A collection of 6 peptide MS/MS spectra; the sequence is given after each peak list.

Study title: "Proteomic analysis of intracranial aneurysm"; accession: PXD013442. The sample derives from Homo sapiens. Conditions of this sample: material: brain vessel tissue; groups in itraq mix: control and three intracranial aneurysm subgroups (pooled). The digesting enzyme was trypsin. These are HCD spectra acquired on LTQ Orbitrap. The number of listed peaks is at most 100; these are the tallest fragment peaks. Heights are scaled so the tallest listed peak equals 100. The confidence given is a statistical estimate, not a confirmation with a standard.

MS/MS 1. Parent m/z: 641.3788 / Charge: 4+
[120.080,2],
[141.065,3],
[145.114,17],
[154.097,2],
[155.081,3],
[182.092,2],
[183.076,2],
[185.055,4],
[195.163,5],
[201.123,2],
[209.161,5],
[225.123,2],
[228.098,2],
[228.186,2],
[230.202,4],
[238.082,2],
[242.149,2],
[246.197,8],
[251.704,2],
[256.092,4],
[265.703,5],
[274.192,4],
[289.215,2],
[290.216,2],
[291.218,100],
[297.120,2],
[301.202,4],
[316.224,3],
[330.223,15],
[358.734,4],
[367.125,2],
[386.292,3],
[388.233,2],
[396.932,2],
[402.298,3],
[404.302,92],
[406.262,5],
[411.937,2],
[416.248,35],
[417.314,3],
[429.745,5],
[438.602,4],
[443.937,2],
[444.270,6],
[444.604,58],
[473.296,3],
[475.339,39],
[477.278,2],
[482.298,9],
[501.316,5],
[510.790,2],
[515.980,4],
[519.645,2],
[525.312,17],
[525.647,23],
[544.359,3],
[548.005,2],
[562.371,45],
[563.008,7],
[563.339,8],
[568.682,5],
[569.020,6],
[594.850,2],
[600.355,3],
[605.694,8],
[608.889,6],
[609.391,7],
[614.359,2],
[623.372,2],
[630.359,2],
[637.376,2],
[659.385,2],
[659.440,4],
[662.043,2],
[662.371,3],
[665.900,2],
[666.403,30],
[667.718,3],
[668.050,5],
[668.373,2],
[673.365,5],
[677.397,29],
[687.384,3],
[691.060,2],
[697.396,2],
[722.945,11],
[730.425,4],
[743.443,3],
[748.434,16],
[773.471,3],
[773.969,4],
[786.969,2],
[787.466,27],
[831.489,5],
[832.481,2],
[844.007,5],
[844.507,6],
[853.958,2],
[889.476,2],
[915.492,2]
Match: [iTRAQ4plex]-K[iTRAQ4plex]LEGDLK[iTRAQ4plex]DLELQADSAIK[iTRAQ4plex]
Estimated confidence: 99%
Error: +3.8 ppm
Share of listed intensity explained: 79%
Ion assignments: 209.161: b_1++, 242.149: int. LQ, 265.703: b_2++, 274.192: y_1-NH3+, 291.218: y_1+, 330.223: b_3++, 358.734: b_4++, 386.292: y_2-H2O+, 388.233: int. K[iTRAQ4plex]D, 404.302: y_2+, 406.262: b_7+++, 416.248: b_5++, 417.314: b_1+, 429.745: y_7-H2O++, 444.604: b_8+++, 475.339: y_3+, 482.298: b_9+++, 501.316: int. DLK[iTRAQ4plex], 525.312: b_10+++, 525.647: b_10+++ isotope, 544.359: y_4-H2O+, 562.371: y_4+, 563.008: b_11+++, 563.339: b_11+++ isotope, 605.694: b_12+++, 608.889: b_7++, 609.391: b_7++ isotope, 630.359: int. K[iTRAQ4plex]DLE, 659.385: y_5-H2O+, 659.440: b_3+, 666.403: b_8++, 667.718: b_14+++, 668.050: b_14+++ isotope, 677.397: y_5+, 722.945: b_9++, 730.425: y_6-H2O+, 748.434: y_6+, 787.466: b_10++, 831.489: b_5+, 844.007: b_11++, 844.507: b_11++ isotope

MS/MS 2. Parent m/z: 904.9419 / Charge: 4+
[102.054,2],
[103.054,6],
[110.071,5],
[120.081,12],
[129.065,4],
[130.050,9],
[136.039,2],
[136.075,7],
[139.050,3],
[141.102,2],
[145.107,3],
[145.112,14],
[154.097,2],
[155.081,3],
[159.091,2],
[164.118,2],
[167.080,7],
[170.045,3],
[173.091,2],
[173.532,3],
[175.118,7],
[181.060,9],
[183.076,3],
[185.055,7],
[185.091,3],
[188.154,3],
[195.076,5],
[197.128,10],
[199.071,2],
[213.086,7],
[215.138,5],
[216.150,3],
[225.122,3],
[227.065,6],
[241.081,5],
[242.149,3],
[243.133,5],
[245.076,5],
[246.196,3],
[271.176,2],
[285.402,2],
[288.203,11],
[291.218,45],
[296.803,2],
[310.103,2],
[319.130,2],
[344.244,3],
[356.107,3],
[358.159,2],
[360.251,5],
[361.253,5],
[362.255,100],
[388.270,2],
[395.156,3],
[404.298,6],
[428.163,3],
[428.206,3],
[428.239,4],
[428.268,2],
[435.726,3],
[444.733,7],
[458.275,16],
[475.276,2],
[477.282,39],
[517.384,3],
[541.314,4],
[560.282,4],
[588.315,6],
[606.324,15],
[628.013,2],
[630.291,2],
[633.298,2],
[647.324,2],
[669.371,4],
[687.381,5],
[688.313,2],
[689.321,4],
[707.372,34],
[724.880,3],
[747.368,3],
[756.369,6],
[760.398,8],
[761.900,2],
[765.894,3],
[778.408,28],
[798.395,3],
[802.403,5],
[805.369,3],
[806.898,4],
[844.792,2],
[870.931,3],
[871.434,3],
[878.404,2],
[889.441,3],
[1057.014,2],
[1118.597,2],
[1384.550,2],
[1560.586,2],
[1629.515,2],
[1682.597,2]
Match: [iTRAQ4plex]-ALETQM[Oxidation]EEM[Oxidation]K[iTRAQ4plex]TQLEELEDELQATEDAK[iTRAQ4plex]
Estimated confidence: 90%
Error: +0.0 ppm
Share of listed intensity explained: 58%
Ion assignments: 102.054: immonium E, 155.081: int. AT-H2O, 173.091: int. AT, 188.154: a_1+, 216.150: b_1+, 225.122: int. LE-H2O, 227.065: int. ED-H2O, 242.149: int. QL, 243.133: int. LE, 245.076: int. ED, 291.218: y_1+, 344.244: y_2-H2O+, 362.255: y_2+, 444.733: y_7-H2O++, 458.275: b_3+, 477.282: y_3+, 541.314: b_4-H2O+, 588.315: y_4-H2O+, 606.324: y_4+, 669.371: b_5-H2O+, 687.381: b_5+, 688.313: y_11-NH3++, 707.372: y_5+, 747.368: b_10-H2O++, 756.369: b_10++, 760.398: y_6-H2O+, 778.408: y_6+, 798.395: b_11-NH3++, 806.898: b_11++, 870.931: b_12++, 871.434: b_12++ isotope, 889.441: y_7-NH3+

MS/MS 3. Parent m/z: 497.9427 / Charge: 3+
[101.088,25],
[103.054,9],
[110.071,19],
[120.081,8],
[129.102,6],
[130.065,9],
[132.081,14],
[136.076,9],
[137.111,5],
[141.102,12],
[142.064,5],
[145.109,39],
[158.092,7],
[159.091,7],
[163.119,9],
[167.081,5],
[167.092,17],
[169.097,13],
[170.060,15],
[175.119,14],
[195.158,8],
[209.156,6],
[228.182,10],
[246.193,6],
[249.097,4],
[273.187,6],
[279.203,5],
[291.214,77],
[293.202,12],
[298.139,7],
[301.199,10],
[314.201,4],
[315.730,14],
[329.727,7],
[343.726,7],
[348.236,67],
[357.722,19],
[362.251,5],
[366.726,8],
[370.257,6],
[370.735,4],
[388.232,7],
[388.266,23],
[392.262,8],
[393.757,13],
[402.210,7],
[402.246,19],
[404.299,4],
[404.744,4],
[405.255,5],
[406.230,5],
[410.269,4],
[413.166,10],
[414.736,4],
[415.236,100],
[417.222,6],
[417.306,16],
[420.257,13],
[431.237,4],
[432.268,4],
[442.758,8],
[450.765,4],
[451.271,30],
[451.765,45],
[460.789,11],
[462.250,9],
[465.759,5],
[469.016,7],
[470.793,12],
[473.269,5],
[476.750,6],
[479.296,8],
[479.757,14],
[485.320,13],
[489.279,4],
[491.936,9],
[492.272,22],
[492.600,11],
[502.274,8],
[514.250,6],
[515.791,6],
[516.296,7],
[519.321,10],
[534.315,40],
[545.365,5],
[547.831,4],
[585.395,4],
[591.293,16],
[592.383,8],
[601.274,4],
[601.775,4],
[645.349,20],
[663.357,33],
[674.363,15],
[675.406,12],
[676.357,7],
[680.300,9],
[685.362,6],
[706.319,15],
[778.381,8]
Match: [iTRAQ4plex]-K[iTRAQ4plex]PAEDEWGK[iTRAQ4plex]
Estimated confidence: 99%
Error: -2.1 ppm
Share of listed intensity explained: 41%
Ion assignments: 145.109: cleaved tag, 159.091: immonium W, 209.156: b_1++, 291.214: y_1+, 293.202: b_3++, 298.139: int. PAE, 348.236: y_2+, 357.722: b_4++, 406.230: b_5-H2O++, 413.166: int. PAED, 415.236: b_5++, 417.306: b_1+, 479.757: b_6++, 491.936: parent-H2O+++, 492.272: parent-NH3+++, 534.315: y_3+, 585.395: b_3+, 645.349: y_4-H2O+, 663.357: y_4+, 778.381: y_5+

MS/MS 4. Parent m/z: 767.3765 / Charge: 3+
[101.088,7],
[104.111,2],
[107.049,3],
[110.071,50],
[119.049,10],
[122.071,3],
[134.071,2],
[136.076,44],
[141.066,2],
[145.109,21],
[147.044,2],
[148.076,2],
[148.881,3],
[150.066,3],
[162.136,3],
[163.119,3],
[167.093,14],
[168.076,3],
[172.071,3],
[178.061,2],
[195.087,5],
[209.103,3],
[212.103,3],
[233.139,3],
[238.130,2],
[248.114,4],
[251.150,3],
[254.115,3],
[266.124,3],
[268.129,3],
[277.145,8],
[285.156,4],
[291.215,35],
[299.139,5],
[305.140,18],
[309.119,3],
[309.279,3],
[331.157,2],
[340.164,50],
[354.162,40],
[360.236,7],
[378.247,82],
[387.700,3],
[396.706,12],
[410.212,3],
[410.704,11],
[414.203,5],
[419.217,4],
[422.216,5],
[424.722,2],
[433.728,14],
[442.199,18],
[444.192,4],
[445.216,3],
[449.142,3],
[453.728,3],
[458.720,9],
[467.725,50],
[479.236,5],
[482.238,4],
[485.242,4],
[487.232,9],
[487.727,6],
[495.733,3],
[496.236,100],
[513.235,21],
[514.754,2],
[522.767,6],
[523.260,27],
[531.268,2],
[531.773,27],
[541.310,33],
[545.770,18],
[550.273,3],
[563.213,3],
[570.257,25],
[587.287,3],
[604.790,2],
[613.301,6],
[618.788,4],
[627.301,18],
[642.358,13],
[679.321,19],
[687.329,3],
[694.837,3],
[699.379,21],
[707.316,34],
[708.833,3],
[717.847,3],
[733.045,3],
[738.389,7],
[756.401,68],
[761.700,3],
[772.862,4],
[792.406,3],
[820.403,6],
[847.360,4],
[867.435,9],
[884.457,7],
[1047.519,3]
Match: [iTRAQ4plex]-C[Carbamidomethyl]HAGHLNGVYYQGGTYSK[iTRAQ4plex]
Estimated confidence: 99%
Error: +1.3 ppm
Share of listed intensity explained: 76%
Ion assignments: 110.071: immonium H, 136.076: immonium Y, 145.109: cleaved tag, 167.093: int. GH-CO, 172.071: int. NG, 195.087: int. GH, 209.103: int. HA, 248.114: b_3-H2O++, 251.150: int. HL, 266.124: int. HAG, 277.145: a_1+, 285.156: int. LNG, 291.215: y_1+, 305.140: b_1+, 354.162: b_5++, 360.236: y_2-H2O+, 378.247: y_2+, 410.704: b_6++, 414.203: a_2+, 422.216: int. GHLN, 433.728: y_7-H2O++, 442.199: b_2+, 458.720: b_7-H2O++, 467.725: b_7++, 485.242: a_3+, 487.232: b_8-H2O++, 487.727: b_8-NH3++, 496.236: b_8++, 513.235: b_3+, 541.310: y_3+, 545.770: b_9++, 570.257: b_4+, 618.788: b_10-NH3++, 627.301: b_10++, 642.358: y_4+, 679.321: a_5+, 699.379: y_5+, 707.316: b_5+, 708.833: b_11++, 738.389: y_6-H2O+, 756.401: y_6+, 761.700: parent-NH3+++, 772.862: b_12++, 792.406: a_6+, 820.403: b_6+, 867.435: y_7-NH3+, 884.457: y_7+, 1047.519: y_8+

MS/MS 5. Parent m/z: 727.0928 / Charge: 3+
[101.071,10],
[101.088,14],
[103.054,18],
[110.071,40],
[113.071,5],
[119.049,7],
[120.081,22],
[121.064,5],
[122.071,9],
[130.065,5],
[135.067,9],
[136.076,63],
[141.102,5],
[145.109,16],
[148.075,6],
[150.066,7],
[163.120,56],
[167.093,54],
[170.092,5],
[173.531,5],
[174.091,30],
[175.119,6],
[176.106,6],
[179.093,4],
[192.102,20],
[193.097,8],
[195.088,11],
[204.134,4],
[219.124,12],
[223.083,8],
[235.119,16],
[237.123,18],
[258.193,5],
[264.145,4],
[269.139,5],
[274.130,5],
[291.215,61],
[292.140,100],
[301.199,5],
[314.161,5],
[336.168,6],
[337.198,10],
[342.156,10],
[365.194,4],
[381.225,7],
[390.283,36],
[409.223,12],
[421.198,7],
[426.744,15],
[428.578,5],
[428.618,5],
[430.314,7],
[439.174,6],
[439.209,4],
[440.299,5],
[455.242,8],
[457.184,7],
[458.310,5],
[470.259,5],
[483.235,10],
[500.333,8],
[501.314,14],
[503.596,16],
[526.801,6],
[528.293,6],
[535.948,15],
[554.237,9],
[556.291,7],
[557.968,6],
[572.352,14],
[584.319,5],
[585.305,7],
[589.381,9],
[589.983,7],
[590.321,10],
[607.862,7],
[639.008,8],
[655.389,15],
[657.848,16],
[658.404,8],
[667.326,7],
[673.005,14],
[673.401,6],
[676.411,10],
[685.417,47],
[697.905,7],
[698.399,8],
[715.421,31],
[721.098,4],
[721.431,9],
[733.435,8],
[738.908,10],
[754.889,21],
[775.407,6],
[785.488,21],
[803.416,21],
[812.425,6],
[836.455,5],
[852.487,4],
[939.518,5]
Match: [iTRAQ4plex]-LSINTHPSQK[iTRAQ4plex]PLSITVR
Estimated confidence: 90%
Error: -7.5 ppm
Share of listed intensity explained: 18%
Ion assignments: 101.071: immonium Q, 110.071: immonium H, 145.109: cleaved tag, 175.119: y_1+, 258.193: b_1+, 430.314: a_3+, 440.299: b_3-H2O+, 458.310: b_3+, 572.352: b_4+, 655.389: b_5-H2O+, 673.401: b_5+, 676.411: y_11-H2O++, 685.417: y_11++, 697.905: b_10++, 721.098: parent-H2O+++, 721.431: parent-H2O+++ isotope, 785.488: y_7+, 852.487: y_14-H2O++

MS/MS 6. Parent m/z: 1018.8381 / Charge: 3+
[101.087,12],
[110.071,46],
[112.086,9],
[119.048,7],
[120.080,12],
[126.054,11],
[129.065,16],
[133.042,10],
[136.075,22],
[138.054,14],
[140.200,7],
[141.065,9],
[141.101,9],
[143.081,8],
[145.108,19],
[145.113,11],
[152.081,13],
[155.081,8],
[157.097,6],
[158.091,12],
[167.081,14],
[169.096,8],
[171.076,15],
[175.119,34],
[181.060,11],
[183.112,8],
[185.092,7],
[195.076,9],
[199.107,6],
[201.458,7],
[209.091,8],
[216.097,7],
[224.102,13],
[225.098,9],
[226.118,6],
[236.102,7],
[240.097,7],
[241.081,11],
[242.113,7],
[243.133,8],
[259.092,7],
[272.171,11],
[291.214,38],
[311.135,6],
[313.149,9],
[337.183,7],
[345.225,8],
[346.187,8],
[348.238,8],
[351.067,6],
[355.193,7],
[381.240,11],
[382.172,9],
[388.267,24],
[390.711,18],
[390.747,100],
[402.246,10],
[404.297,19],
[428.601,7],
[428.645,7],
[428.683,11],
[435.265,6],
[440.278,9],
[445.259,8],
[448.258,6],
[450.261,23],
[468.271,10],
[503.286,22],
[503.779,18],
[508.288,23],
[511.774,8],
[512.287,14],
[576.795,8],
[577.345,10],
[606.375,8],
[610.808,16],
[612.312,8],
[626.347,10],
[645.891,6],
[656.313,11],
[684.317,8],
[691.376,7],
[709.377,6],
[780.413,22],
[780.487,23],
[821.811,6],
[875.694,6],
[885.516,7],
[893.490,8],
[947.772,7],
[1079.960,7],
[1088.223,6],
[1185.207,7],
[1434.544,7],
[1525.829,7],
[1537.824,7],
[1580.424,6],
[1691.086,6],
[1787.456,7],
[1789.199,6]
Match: [iTRAQ4plex]-VHSPSGALEEC[Carbamidomethyl]YVTEIDQDK[iTRAQ4plex]YAVR
Estimated confidence: 99%
Error: -2.7 ppm
Share of listed intensity explained: 54%
Ion assignments: 110.071: immonium H, 112.086: immonium R-NH3, 129.065: int. GA, 133.042: immonium C(cam), 136.075: immonium Y, 145.108: cleaved tag, 157.097: int. SP-CO, 158.091: y_1-NH3+, 167.081: int. SP-H2O, 175.119: y_1+, 185.092: int. SP, 216.097: int. SGA, 224.102: int. PSG-H2O, 225.098: int. HS, 241.081: int. EE-H2O, 242.113: int. PSG, 243.133: int. LE, 259.092: int. EE, 313.149: int. PSGA, 345.225: y_3+, 346.187: b_6-H2O++, 355.193: b_6++, 381.240: b_2+, 390.711: b_7++, 390.747: y_5++, 440.278: a_3+, 448.258: y_6++, 450.261: b_3-H2O+, 468.271: b_3+, 503.286: y_7-H2O++, 503.779: y_7-NH3++, 508.288: y_4+, 511.774: b_9++, 512.287: y_7++, 606.375: int. K[iTRAQ4plex]YAV, 626.347: y_9++, 656.313: b_11++, 709.377: b_6+, 780.413: b_7+, 780.487: y_5+, 893.490: b_8+